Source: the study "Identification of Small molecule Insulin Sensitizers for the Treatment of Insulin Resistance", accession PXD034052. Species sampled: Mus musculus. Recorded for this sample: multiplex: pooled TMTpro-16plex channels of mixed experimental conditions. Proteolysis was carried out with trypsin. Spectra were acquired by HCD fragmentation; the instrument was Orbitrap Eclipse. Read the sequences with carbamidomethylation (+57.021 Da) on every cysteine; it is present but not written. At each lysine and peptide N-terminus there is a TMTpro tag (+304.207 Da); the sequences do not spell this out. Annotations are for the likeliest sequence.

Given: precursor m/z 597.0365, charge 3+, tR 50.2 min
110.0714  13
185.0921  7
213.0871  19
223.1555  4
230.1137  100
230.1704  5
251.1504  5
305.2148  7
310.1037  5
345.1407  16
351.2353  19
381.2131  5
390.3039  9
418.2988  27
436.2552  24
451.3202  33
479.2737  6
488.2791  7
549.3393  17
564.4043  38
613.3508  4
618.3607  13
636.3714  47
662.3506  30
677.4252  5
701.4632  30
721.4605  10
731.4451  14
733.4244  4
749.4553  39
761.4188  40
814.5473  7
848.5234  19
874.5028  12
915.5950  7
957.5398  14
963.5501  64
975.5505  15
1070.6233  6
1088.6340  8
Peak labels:
mz,ion
110.0714,imm. H
223.1555,internal-IH-CO
251.1504,internal-IH
305.2148,cleaved tag
351.2353,y3(2+)
436.2552,b1
451.3202,y1
564.4043,y2
613.3508,b8(2+)
662.3506,b3
677.4252,y9(2+)
701.4632,y3
733.4244,a4
761.4188,b4
814.5473,y4
874.5028,b5
915.5950,y5
957.5398,b6-H2O
975.5505,b6
1070.6233,b7-H2O
1088.6340,b7
Call: MPEVITIHLK
ID confidence: 0.99
Competing matches: none
Chemical formula: C70[13C]14H143N15[15N]4O20S
Share of listed intensity explained: 43%
Order taken from the database: P2-E3